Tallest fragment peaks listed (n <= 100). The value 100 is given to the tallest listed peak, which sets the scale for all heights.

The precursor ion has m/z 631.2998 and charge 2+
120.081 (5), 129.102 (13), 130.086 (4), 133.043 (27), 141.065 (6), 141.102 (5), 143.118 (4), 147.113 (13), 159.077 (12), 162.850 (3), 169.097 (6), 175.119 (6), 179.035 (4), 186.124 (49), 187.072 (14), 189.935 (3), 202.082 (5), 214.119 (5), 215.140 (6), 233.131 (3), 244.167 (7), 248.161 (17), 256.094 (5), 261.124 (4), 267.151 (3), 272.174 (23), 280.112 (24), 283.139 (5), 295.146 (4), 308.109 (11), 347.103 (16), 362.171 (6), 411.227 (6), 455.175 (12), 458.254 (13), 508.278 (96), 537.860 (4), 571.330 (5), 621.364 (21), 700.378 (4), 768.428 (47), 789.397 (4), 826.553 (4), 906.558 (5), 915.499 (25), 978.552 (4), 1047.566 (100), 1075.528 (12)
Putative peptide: GEC(cam)FFLPYTK
Estimated probability: 99%
Modified residues: carbamidomethylation on C3 | Share of listed intensity explained: 60% | Bond coverage: 8 of 9 | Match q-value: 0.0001 | Precursor neutral mass: 1260.585 Da | Order not fixed by the main ion series: G1-E2
Annotated peaks: imm F = 120.081, y(1)-H2O+ = 129.102, y(1)-NH3+ = 130.086, imm C(cam) = 133.043, y(1)+ = 147.113, a(2)+ = 159.077, b(2)+ = 187.072, int PY-CO = 233.131, y(2)+ = 248.161, int PY = 261.124, int FF-CO = 267.151, int C(cam)F-CO = 280.112, int FF = 295.146, int C(cam)F = 308.109, b(3)+ = 347.103, int PYT = 362.171, y(3)+ = 411.227, int C(cam)FF = 455.175, y(7)++ = 458.254, y(4)+ = 508.278, y(5)+ = 621.364, y(6)+ = 768.428, y(7)+ = 915.499, y(8)+ = 1075.528

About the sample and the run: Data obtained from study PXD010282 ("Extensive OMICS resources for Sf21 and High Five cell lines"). Organisms in this study: Spodoptera frugiperda and Trichoplusia ni. Experimental condition: strain: High Five; material: cells; extract: tryptic peptides, high pH reversed-phase prefractionated; method: MaxQuant Andromeda peak list, HCD FTMS. The digest was prepared with trypsin. These are deconvoluted peaks, so an ion of higher charge, the precursor included, can appear at its 1+ m/z.